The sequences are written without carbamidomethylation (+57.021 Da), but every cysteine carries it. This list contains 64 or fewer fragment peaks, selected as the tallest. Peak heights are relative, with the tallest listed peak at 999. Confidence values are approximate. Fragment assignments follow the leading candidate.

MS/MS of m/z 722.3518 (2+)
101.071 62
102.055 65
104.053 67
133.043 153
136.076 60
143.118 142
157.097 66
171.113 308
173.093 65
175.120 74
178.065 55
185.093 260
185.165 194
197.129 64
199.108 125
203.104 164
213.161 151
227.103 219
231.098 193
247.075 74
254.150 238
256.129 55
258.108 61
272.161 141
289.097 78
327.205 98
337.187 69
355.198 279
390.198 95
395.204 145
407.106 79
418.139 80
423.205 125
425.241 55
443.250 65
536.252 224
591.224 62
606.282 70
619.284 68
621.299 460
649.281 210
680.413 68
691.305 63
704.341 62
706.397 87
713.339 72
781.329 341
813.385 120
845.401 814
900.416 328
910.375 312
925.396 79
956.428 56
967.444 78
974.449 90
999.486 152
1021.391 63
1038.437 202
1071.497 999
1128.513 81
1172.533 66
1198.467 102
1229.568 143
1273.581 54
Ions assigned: 102.055 Imm-E, 143.118 a2, 157.097 int VG, 171.113 b2, 173.093 int AT, 185.093 int TT-H2O, 197.129 int PV, 199.108 int TP, 203.104 int TT, 227.103 int PE, 254.150 b3-H2O, 272.161 b3, 355.198 b4-H2O, 390.198 y4, 423.205 y9 2+, 536.252 y11 2+, 649.281 y7, 713.339 precursor-H2O 2+, 845.401 y9, 956.428 y10-H2O, 974.449 y10, 1071.497 y11, 1172.533 y12, 1273.581 y13
Assignment: VATTPEPVGSDAGDK
Estimated confidence: 0.99
Modifications: none; Chemical formula: C60H98N16O25; Monoisotopic mass: 1442.6889 Da; Share of listed intensity explained: 51%; From protein: DNA (cytosine-5)-methyltransferase 3A (DNMT3A, Q9Y6K1); Protein positions: 258-272; Species: Homo sapiens

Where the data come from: The sample analysed here came from Homo sapiens. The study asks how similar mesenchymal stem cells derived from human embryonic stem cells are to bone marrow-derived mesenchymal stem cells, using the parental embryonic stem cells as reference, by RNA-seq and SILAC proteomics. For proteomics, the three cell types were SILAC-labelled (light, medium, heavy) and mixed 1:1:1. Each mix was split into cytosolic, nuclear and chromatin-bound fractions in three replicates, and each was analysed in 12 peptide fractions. Fragmentation type: HCD.